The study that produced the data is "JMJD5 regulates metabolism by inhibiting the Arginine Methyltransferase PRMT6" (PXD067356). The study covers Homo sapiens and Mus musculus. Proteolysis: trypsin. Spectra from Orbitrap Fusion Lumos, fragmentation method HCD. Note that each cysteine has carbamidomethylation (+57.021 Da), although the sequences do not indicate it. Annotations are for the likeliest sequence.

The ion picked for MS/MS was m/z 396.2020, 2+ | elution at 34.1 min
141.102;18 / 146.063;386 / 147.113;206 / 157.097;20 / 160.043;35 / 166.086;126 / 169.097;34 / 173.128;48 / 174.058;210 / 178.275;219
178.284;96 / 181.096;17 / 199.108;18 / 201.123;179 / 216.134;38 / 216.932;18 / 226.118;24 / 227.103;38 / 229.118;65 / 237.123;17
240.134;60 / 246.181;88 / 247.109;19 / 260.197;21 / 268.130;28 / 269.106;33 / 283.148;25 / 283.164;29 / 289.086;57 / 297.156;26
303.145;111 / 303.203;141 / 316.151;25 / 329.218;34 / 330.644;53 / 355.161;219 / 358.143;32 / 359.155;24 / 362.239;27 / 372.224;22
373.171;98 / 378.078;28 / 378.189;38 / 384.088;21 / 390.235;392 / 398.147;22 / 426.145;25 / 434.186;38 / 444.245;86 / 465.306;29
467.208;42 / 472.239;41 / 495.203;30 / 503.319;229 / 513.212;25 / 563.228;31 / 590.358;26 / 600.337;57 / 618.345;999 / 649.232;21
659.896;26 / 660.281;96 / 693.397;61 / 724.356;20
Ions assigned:
y1	147.113
y2	246.181
y3	303.203
y4	390.235
y5	503.319
y6	618.345
b1	174.058
b2	289.086
y4-H2O	372.224
y6-H2O	600.337
a1	146.063
internal-GV	157.097
internal-IS-CO	173.128
internal-IS	201.123
internal-DI	229.118
internal-DIS	316.151
internal-DISG	373.171
Peptide: [Acetyl]-MDISGVK [0.75]; [Acetyl]-MDLSGVK [0.25]
I/L variants: identical fragment masses.
Neutral mass: 790.389 Da